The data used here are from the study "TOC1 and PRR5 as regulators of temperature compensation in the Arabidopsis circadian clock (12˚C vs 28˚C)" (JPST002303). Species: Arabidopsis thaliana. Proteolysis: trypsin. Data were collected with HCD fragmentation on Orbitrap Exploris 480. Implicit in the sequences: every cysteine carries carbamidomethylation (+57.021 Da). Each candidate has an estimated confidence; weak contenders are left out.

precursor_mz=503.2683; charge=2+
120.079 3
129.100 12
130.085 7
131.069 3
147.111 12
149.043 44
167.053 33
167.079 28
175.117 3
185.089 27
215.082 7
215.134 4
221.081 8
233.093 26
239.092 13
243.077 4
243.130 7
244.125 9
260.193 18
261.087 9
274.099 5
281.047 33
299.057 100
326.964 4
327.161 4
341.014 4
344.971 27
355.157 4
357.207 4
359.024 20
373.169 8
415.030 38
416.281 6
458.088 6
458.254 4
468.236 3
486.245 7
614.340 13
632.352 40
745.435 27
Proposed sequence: EMIESGVIK
Probability correct: 0.99
Other possibilities: none
PTMs: none
Elemental formula: C43H76N10O15S
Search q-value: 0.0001
Order not shown by the fragments: E1-M2, E4-S5, G6-V7
Fragment assignments:
ion	m/z
y1-H2O	129.100
y1-NH3	130.085
y1	147.111
a2	233.093
b2-H2O	243.077
internal SGV	244.125
y2	260.193
b2	261.087
internal ESG	274.099
internal SGVI	357.207
internal ESGV	373.169
y4	416.281
y6-H2O	614.340
y6	632.352
y7	745.435